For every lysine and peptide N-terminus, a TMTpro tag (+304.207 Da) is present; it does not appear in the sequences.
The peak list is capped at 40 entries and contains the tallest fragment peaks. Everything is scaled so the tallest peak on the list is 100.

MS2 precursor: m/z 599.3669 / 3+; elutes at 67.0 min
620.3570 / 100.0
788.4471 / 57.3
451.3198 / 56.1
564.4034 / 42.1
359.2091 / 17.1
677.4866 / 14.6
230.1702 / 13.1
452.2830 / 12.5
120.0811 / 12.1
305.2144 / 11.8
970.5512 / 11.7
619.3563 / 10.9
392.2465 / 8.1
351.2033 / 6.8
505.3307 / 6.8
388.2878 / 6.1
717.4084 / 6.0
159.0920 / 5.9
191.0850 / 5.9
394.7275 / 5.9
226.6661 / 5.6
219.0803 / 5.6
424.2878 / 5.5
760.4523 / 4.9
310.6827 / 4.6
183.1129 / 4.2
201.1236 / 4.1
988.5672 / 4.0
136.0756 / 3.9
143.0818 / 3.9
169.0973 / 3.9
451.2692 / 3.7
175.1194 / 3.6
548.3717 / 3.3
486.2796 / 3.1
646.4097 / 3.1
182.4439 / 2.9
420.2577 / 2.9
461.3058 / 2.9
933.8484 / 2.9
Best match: SIDPALSMLIK, near certain
Modified residues: only the fixed ones | Molecular formula: C69[13C]14H144N14[15N]4O22S | Calculated mass: 1795.0774 Da | Matched intensity: 71% | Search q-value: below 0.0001 | Source protein: ESF1 homolog (ESF1, Q9H501) | Residues: 823-833 | Measured neutral mass: 1795.079 Da | Order taken from the database: L6-S7
Explained peaks: int. PA 169.0973, int. LS-H2O 183.1129, int. SM-CO 191.0850, int. LS 201.1236, int. SM 219.0803, cleaved tag 305.2144, b1 392.2465, y1 451.3198, b2 505.3307, y2 564.4034, b3 620.3570, y3 677.4866, b4 717.4084, a5 760.4523, b5 788.4471, b7-H2O 970.5512, b7 988.5672

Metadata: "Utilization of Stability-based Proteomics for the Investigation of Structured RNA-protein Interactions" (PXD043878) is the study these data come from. Sample from Homo sapiens. Recorded for this sample: strain: LNCaP; material: nuclear lysate. Digestion of the proteins employed trypsin. Data were collected with HCD fragmentation on Orbitrap Exploris 480.